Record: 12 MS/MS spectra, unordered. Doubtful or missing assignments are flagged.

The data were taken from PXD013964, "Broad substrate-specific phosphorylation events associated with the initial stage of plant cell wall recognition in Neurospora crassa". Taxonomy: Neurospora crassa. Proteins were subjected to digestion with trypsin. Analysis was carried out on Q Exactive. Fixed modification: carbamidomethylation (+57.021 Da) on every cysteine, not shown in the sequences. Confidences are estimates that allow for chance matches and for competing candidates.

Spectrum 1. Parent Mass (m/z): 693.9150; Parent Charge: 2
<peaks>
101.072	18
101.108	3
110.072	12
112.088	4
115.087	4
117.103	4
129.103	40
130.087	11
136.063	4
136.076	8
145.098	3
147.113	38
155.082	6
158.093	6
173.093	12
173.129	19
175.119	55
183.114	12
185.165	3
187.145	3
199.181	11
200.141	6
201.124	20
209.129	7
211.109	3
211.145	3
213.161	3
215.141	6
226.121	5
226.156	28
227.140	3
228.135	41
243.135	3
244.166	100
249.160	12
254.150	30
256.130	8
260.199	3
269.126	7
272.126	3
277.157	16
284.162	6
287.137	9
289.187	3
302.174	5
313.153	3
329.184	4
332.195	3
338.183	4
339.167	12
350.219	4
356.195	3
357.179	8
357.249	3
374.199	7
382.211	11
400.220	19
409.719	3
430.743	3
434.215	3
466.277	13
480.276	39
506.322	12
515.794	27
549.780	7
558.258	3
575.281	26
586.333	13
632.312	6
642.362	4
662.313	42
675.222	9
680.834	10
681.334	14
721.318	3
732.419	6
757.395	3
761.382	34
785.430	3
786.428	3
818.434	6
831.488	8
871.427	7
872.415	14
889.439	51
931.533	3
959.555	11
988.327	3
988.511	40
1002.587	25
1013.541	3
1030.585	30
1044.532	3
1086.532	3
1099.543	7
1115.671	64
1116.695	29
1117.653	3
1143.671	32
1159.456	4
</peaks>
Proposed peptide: VLHRPEVQALPK, secure
Backbone bonds with an ion: 9 of 11
Fragment assignments: 147.113 = y1 +K, 244.166 = y2 +P, 357.249 = y3 +L, 213.161 = b2 +VL, 350.219 = b3 +H, 506.322 = b4 +R, 732.419 = b6 +PE, 831.488 = b7 +V, 959.555 = b8 +Q, 480.276 = b8^2, 1030.585 = b9 +A, 515.794 = b9^2, 1143.671 = b10 +L, 129.103 = y1-H2O, 130.087 = y1-NH3, 226.156 = y2-H2O, 227.140 = y2-NH3, 185.165 = a2, 1002.587 = a9, 1115.671 = a10, 339.167 = EVQ-H2O internal, 357.179 = EVQ internal, 101.072 = immonium Q, 101.108 = immonium K, 110.072 = immonium H, 112.088 = immonium R-NH3

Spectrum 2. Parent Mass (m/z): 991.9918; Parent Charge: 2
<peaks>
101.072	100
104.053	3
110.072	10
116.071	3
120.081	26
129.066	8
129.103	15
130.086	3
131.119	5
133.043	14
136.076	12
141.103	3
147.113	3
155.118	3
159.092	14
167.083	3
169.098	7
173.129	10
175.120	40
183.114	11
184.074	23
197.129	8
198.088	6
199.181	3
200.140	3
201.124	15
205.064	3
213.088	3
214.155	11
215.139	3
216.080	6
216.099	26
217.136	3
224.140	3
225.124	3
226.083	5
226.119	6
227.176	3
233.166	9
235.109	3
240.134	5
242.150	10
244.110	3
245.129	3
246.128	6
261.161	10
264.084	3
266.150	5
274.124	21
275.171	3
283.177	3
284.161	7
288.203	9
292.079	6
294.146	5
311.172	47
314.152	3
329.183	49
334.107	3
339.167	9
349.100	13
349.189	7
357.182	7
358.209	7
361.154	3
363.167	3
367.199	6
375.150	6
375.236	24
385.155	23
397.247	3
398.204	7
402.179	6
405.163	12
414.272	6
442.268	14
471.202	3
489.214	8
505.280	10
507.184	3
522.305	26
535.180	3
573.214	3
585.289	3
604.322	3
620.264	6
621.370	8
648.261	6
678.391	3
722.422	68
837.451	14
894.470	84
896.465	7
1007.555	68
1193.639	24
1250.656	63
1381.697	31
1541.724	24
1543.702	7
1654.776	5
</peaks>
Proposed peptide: LSQLCMGWLGDTVFSIR, secure
Backbone bonds with an ion: 15 of 16
Fragment assignments: 175.120 = y1 +R, 288.203 = y2 +I, 375.236 = y3 +S, 522.305 = y4 +F, 621.370 = y5 +V, 722.422 = y6 +T, 837.451 = y7 +D, 894.470 = y8 +G, 1007.555 = y9 +L, 1193.639 = y10 +W, 1250.656 = y11 +G, 1381.697 = y12 +M, 1541.724 = y13 +C, 201.124 = b2 +LS, 329.183 = b3 +Q, 442.268 = b4 +L, 358.209 = y3-NH3, 505.280 = y4-NH3, 183.114 = b2-H2O, 311.172 = b3-H2O, 173.129 = a2, 414.272 = a4, 198.088 = SQ-H2O internal, 214.155 = QL-CO internal, 216.099 = SQ internal, 235.109 = FS internal, 242.150 = QL internal, 244.110 = GW internal, 246.128 = LC-CO internal, 264.084 = CM-CO internal, 274.124 = LC internal, 292.079 = CM internal, 349.100 = CMG internal, 375.150 = MGW internal, 402.179 = QLC internal, 405.163 = LCM internal, 489.214 = SQLC internal, 535.180 = CMGW internal, 101.072 = immonium Q, 104.053 = immonium M, 120.081 = immonium F, 133.043 = immonium C(cam), 159.092 = immonium W

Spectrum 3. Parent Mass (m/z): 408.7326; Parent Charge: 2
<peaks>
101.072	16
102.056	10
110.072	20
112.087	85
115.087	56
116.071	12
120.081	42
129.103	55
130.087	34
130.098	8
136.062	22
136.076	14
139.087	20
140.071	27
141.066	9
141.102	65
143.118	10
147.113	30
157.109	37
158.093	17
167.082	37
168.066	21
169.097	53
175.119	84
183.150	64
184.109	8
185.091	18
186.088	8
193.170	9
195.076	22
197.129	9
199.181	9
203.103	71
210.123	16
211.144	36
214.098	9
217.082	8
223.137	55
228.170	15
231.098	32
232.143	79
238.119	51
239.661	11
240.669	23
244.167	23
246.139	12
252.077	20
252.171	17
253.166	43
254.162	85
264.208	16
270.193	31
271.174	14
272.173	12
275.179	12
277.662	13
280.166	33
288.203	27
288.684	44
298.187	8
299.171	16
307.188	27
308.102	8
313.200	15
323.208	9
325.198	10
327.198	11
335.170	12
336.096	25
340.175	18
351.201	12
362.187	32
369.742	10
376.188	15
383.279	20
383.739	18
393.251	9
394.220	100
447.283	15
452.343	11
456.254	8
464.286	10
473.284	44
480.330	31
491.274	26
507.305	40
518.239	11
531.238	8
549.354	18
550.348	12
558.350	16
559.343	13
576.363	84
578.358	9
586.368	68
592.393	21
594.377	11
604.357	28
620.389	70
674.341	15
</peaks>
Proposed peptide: TELGQLR, probable
Backbone bonds with an ion: 4 of 6
Fragment assignments: 175.119 = y1 +R, 288.203 = y2 +L, 473.284 = y4 +GQ, 586.368 = y5 +L, 231.098 = b2 +TE, 157.109 = y1-H2O, 158.093 = y1-NH3, 270.193 = y2-H2O, 271.174 = y2-NH3, 456.254 = y4-NH3, 203.103 = a2, 101.072 = immonium Q, 102.056 = immonium E, 112.087 = immonium R-NH3

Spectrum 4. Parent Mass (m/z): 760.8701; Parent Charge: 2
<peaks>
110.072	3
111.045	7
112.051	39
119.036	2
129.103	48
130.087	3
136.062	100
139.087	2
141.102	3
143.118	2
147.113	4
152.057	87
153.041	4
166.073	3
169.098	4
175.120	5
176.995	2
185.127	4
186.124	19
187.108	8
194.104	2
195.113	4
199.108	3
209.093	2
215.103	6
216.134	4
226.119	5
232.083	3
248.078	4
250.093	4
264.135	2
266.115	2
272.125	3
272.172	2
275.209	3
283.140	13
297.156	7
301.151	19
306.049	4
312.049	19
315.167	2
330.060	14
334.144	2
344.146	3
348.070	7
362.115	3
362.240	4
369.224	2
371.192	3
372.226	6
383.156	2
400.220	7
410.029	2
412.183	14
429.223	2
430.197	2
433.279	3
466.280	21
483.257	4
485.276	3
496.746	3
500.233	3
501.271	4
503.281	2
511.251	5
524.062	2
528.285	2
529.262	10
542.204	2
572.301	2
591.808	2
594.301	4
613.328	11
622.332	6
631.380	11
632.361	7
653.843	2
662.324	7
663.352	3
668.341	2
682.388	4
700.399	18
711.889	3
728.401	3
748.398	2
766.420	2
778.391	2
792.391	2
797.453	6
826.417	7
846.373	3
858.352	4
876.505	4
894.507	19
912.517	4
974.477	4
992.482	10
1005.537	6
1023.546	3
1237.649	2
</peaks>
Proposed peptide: GKDVEPPS(ph)PTASKK, secure
Backbone bonds with an ion: 9 of 13
Fragment assignments: 147.113 = y1 +K, 275.209 = y2 +K, 362.240 = y3 +S, 433.279 = y4 +A, 631.380 = y6 +PT, 992.482 = y9 +PPS(ph), 496.746 = y9^2, 186.124 = b2 +GK, 301.151 = b3 +D, 400.220 = b4 +V, 529.262 = b5 +E, 129.103 = y1-H2O, 130.087 = y1-NH3, 700.399 = y7-H3PO4, 797.453 = y8-H3PO4, 894.507 = y9-H3PO4, 974.477 = y9-H2O, 1023.546 = y10-H3PO4, 1237.649 = y12-H3PO4, 169.098 = b2-NH3, 283.140 = b3-H2O, 511.251 = b5-H2O, 792.391 = b8-H3PO4, 372.226 = a4, 501.271 = a5, 711.889 = parent-H3PO4^2, 344.146 = DVE internal, 485.276 = PTASK internal

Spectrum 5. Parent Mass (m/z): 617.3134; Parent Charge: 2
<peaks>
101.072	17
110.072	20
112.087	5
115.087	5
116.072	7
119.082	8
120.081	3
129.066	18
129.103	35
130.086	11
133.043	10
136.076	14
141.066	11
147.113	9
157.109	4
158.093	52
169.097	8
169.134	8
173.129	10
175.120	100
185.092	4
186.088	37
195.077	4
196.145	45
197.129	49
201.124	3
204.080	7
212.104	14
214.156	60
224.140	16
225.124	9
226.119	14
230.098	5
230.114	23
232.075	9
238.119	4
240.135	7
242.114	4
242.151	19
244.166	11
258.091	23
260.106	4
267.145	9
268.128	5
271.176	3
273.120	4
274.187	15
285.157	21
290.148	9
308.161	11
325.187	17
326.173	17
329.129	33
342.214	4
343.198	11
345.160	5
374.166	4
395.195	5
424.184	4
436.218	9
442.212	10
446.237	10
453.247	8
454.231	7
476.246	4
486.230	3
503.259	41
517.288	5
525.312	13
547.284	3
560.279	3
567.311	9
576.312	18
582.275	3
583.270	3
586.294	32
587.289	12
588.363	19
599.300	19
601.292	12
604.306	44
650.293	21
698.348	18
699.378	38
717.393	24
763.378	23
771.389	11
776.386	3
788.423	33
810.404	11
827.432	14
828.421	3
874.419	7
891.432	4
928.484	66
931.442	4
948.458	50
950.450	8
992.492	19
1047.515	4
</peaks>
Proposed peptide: QITQLM(ox)GGVDR, secure
Backbone bonds with an ion: 8 of 10
Fragment assignments: 175.120 = y1 +R, 290.148 = y2 +D, 446.237 = y4 +GV, 503.259 = y5 +G, 650.293 = y6 +M(ox), 763.378 = y7 +L, 891.432 = y8 +Q, 992.492 = y9 +T, 242.151 = b2 +QI, 343.198 = b3 +T, 157.109 = y1-H2O, 158.093 = y1-NH3, 273.120 = y2-NH3, 486.230 = y5-NH3, 586.294 = y6-CH4SO, 699.378 = y7-CH4SO, 874.419 = y8-NH3, 928.484 = y9-CH4SO, 224.140 = b2-H2O, 225.124 = b2-NH3, 325.187 = b3-H2O, 326.173 = b3-NH3, 453.247 = b4-H2O, 454.231 = b4-NH3, 567.311 = b5-NH3, 101.072 = a1, 214.156 = a2, 112.087 = immonium R-NH3

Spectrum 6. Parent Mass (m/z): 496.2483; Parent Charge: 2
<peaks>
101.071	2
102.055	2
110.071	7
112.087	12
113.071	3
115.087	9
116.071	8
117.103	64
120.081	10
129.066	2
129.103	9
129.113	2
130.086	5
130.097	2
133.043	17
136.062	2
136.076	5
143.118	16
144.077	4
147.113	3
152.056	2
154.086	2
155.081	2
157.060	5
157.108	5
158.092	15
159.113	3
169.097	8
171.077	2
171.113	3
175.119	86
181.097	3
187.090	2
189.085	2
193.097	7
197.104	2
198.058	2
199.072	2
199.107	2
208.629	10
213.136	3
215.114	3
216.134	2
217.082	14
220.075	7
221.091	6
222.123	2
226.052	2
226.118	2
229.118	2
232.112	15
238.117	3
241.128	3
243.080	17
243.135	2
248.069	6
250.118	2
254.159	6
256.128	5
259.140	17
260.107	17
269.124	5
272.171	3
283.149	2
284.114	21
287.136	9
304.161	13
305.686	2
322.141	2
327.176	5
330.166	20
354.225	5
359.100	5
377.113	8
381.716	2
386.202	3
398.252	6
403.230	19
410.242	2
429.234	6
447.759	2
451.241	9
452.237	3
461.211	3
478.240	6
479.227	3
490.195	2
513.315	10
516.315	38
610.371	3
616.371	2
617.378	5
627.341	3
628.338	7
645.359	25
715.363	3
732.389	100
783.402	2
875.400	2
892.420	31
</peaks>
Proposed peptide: VCSELVER, secure
Backbone bonds with an ion: 7 of 7
Fragment assignments: 175.119 = y1 +R, 304.161 = y2 +E, 403.230 = y3 +V, 516.315 = y4 +L, 645.359 = y5 +E, 732.389 = y6 +S, 892.420 = y7 +C, 260.107 = b2 +VC, 157.108 = y1-H2O, 158.092 = y1-NH3, 287.136 = y2-NH3, 386.202 = y3-NH3, 627.341 = y5-H2O, 715.363 = y6-NH3, 875.400 = y7-NH3, 232.112 = a2, 189.085 = SE-CO internal, 199.072 = SE-H2O internal, 217.082 = SE internal, 220.075 = CS-CO internal, 229.118 = VE internal, 243.135 = EL internal, 248.069 = CS internal, 330.166 = SEL internal, 359.100 = CSE-H2O internal, 377.113 = CSE internal, 429.234 = SELV internal, 490.195 = CSEL internal, 102.055 = immonium E, 112.087 = immonium R-NH3, 129.113 = immonium R, 133.043 = immonium C(cam)

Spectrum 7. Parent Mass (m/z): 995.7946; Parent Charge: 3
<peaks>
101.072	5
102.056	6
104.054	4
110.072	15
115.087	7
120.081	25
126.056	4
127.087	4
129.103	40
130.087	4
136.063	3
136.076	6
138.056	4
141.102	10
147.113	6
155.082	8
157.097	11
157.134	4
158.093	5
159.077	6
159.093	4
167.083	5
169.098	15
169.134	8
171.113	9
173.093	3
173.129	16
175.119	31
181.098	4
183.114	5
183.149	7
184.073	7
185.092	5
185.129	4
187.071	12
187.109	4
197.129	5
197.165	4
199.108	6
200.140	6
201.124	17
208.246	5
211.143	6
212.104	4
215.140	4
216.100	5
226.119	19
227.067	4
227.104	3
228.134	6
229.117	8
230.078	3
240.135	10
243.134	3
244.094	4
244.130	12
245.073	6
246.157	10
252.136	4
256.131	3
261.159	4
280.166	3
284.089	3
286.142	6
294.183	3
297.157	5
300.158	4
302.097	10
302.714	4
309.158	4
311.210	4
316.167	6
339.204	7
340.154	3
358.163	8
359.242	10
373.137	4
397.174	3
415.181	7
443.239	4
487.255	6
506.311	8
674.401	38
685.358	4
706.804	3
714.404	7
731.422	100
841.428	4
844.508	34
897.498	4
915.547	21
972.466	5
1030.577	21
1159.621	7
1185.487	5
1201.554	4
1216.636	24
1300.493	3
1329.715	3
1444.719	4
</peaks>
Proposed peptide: GVSIGDRS(ph)SMDNLEDLGEDALGPAFLAR, uncertain; or GVSIGDRSS(ph)MDNLEDLGEDALGPAFLAR, uncertain
The site of the modification is ambiguous.
Fragment assignments (first sequence): 175.119 = y1 +R, 246.157 = y2 +A, 359.242 = y3 +L, 506.311 = y4 +F, 674.401 = y6 +PA, 731.422 = y7 +G, 844.508 = y8 +L, 915.547 = y9 +A, 1030.577 = y10 +D, 1159.621 = y11 +E, 1216.636 = y12 +G, 1329.715 = y13 +L, 157.097 = b2 +GV, 244.130 = b3 +S, 685.358 = b7, 706.804 = b13^2, 158.093 = y1-NH3, 714.404 = y7-NH3, 226.119 = b3-H2O, 339.204 = b4-H2O, 841.428 = b9-H3PO4, 972.466 = b10-H3PO4, 129.103 = a2, 127.087 = GP-CO internal, 141.102 = PA-CO internal, 155.082 = GP internal, 157.134 = AL-CO internal, 159.077 = GE-CO internal, 169.098 = PA internal, 171.113 = IG internal, 173.129 = SI-CO internal, 183.114 = SI-H2O internal, 185.129 = AL internal, 187.071 = GE internal, 187.109 = VS internal, 200.140 = NL-CO internal, 201.124 = SI internal, 215.140 = LE-CO internal, 228.134 = NL internal, 229.117 = DL internal, 230.078 = DN internal, 243.134 = LE internal, 261.159 = FL internal, 284.089 = GED-H2O internal, 286.142 = IGD internal, 300.158 = LGE internal, 302.097 = GED internal, 316.167 = PAF internal, 340.154 = LED-H2O internal, 358.163 = LED internal, 373.137 = GEDA internal, 415.181 = EDLG internal, 102.056 = immonium E, 104.054 = immonium M, 120.081 = immonium F

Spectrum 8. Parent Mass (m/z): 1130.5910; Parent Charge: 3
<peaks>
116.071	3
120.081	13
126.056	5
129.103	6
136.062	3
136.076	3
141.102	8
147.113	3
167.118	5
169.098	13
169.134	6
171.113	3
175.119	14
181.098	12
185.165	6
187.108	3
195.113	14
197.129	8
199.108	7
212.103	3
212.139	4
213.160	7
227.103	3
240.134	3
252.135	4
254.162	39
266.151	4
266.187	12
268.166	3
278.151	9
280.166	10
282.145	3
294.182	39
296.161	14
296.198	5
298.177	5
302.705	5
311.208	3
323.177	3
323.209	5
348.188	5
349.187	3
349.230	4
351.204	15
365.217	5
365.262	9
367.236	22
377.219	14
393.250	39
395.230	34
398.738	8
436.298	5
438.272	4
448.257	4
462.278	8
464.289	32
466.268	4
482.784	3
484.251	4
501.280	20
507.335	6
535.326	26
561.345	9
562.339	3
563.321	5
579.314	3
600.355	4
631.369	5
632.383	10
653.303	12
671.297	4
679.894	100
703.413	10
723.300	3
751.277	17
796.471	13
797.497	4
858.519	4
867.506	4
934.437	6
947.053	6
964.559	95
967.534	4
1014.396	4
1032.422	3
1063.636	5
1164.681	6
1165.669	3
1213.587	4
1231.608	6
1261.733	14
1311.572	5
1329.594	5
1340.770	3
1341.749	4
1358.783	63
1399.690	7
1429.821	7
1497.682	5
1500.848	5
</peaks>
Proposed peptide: RPSS(ph)ENPPSPTVPAPPVVAAPPTVPAPVVPASAR, uncertain; or RPS(ph)SENPPSPTVPAPPVVAAPPTVPAPVVPASAR, uncertain
The site of the modification is ambiguous.
Fragment assignments (first sequence): 175.119 = y1 +R, 501.280 = y5, 600.355 = y6 +V, 796.471 = y8 +PV, 398.738 = y8^2, 867.506 = y9 +A, 964.559 = y10 +P, 482.784 = y10^2, 1063.636 = y11 +V, 1164.681 = y12 +T, 1261.733 = y13 +P, 631.369 = y13^2, 1358.783 = y14 +P, 679.894 = y14^2, 1429.821 = y15 +A, 1500.848 = y16 +A, 947.053 = y20^2, 254.162 = b2 +RP, 751.277 = b6, 1032.422 = b9 +PPS, 1329.594 = b12 +PTV, 1497.682 = b14 +PA, 484.251 = y5-NH3, 1340.770 = y14-H2O, 1341.749 = y14-NH3, 653.303 = b6-H3PO4, 934.437 = b9-H3PO4, 1014.396 = b9-H2O, 1231.608 = b12-H3PO4, 1311.572 = b12-H2O, 1399.690 = b14-H3PO4, 141.102 = PA-CO internal, 167.118 = PP-CO internal, 169.098 = PA internal, 169.134 = VP-CO internal, 171.113 = VA internal, 181.098 = PT-H2O internal, 195.113 = PP internal, 197.129 = VP internal, 199.108 = PT internal, 212.103 = NP internal, 240.134 = AAP internal, 266.151 = PAP internal, 268.166 = VPA internal, 278.151 = PPT-H2O internal, 280.166 = PTV-H2O internal, 282.145 = PPS internal, 294.182 = PPV internal, 296.161 = PPT internal, 296.198 = PVV internal, 298.177 = PTV internal, 365.217 = VPAP internal, 367.236 = PVVA internal, 393.250 = PPVV internal, 395.230 = PTVP internal, 438.272 = PVVAA internal, 464.289 = PPVVA internal, 466.268 = PTVPA internal, 535.326 = PPVVAA internal, 561.345 = PAPPVV internal, 563.321 = PTVPAP internal, 579.314 = PPSPTV internal

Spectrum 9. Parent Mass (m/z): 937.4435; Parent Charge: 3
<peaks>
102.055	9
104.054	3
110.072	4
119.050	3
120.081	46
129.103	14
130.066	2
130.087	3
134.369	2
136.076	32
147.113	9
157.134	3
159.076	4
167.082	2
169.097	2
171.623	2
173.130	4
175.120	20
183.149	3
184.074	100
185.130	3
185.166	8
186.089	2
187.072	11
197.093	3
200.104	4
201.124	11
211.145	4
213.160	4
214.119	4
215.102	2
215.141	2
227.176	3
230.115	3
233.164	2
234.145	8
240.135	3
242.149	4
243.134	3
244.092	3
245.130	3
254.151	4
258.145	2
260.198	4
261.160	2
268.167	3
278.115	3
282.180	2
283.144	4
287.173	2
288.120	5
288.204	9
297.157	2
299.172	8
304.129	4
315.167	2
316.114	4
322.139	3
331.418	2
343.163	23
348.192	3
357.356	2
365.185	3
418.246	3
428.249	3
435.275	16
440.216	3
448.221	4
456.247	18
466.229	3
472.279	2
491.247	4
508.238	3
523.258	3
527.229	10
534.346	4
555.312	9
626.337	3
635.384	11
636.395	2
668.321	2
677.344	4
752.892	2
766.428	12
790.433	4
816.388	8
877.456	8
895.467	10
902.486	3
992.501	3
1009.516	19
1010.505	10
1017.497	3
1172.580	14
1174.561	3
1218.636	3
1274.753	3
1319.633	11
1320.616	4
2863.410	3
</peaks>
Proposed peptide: QGITTFNAETGEELFYNEMTVFLR, probable
Backbone bonds with an ion: 12 of 23
Fragment assignments: 175.120 = y1 +R, 288.204 = y2 +L, 435.275 = y3 +F, 534.346 = y4 +V, 635.384 = y5 +T, 766.428 = y6 +M, 895.467 = y7 +E, 1009.516 = y8 +N, 1172.580 = y9 +Y, 1319.633 = y10 +F, 186.089 = b2 +QG, 299.172 = b3 +I, 418.246 = y3-NH3, 877.456 = y7-H2O, 992.501 = y8-NH3, 816.388 = b8-NH3, 288.120 = ETG internal, 316.114 = GEE internal, 348.192 = TVF internal, 102.055 = immonium E, 104.054 = immonium M, 120.081 = immonium F, 136.076 = immonium Y

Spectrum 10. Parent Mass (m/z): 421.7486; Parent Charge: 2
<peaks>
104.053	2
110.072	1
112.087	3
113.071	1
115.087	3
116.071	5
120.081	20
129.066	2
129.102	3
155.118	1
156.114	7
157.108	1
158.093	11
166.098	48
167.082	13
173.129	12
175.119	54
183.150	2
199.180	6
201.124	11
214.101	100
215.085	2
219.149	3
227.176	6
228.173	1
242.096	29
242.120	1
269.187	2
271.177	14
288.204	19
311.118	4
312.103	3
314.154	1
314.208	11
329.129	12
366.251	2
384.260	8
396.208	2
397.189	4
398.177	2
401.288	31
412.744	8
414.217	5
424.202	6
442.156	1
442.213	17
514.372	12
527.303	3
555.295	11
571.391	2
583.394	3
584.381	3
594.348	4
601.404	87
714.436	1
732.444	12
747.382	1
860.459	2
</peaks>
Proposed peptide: GTWPLLR, favoured
Fragment assignments: 175.119 = y1 +R, 288.204 = y2 +L, 401.288 = y3 +L, 442.213 = b4, 555.295 = b5 +L, 157.108 = y1-H2O, 158.093 = y1-NH3, 271.177 = y2-NH3, 384.260 = y3-NH3, 424.202 = b4-H2O, 414.217 = a4, 527.303 = a5, 412.744 = parent-H2O^2, 112.087 = immonium R-NH3

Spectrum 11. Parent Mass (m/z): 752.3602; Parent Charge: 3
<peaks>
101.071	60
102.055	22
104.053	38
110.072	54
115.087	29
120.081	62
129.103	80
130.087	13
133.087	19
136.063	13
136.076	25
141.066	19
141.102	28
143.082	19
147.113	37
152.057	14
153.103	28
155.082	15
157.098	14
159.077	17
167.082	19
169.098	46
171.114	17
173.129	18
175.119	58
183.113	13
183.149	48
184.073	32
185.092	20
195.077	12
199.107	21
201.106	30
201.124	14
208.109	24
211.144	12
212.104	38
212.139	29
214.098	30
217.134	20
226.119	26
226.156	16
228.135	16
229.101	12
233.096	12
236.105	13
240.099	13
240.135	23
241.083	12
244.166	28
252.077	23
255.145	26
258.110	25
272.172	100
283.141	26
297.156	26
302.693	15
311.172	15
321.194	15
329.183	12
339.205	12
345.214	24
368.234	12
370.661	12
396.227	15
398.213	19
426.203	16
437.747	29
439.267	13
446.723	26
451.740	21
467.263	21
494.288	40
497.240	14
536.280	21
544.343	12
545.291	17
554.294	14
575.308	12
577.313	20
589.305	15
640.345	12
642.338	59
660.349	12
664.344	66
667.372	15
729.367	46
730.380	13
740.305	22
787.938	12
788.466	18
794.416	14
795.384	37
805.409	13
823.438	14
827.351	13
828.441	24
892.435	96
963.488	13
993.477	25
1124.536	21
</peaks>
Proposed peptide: APQGLSISS(ph)PIMTPMSGTFPR, favoured; or APQGLSIS(ph)SPIMTPMSGTFPR, outside chance
The site of the modification is ambiguous.
Fragment assignments (first sequence): 175.119 = y1 +R, 272.172 = y2 +P, 577.313 = y5 +GTF, 664.344 = y6 +S, 795.384 = y7 +M, 892.435 = y8 +P, 446.723 = y8^2, 993.477 = y9 +T, 497.240 = y9^2, 1124.536 = y10 +M, 169.098 = b2 +AP, 297.156 = b3 +Q, 467.263 = b5 +GL, 554.294 = b6 +S, 667.372 = b7 +I, 255.145 = y2-NH3, 536.280 = b6-H2O, 823.438 = b9-H3PO4, 141.102 = a2, 439.267 = a5, 283.141 = PQG internal, 396.227 = PQGL internal, 101.071 = immonium Q, 104.053 = immonium M, 120.081 = immonium F

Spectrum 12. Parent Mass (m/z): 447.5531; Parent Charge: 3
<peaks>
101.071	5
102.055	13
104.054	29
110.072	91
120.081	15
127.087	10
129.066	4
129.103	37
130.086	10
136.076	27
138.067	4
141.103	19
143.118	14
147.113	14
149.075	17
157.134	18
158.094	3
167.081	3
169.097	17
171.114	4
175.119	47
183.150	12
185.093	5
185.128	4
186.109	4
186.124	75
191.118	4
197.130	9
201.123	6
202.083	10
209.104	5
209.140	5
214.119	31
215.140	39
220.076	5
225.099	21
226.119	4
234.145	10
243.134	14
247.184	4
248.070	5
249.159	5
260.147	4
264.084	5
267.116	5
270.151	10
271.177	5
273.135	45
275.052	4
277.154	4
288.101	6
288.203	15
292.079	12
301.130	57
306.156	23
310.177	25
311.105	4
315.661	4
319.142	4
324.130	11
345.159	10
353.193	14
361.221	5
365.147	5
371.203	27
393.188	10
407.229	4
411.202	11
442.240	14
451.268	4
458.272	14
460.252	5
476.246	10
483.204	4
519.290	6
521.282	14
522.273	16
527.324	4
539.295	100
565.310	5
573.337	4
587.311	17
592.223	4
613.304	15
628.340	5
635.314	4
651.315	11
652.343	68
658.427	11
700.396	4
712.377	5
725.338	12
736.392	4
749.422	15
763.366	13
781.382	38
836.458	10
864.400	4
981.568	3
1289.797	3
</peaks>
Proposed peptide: NVMCSPLPAHSK, secure
Backbone bonds with an ion: 9 of 11
Fragment assignments: 147.113 = y1 +K, 234.145 = y2 +S, 371.203 = y3 +H, 442.240 = y4 +A, 539.295 = y5 +P, 270.151 = y5^2, 836.458 = y8 +SPL, 214.119 = b2 +NV, 345.159 = b3 +M, 592.223 = b5 +CS, 129.103 = y1-H2O, 130.086 = y1-NH3, 353.193 = y3-H2O, 521.282 = y5-H2O, 522.273 = y5-NH3, 186.124 = a2, 306.156 = PAH internal, 393.188 = PAHS internal, 104.054 = immonium M, 110.072 = immonium H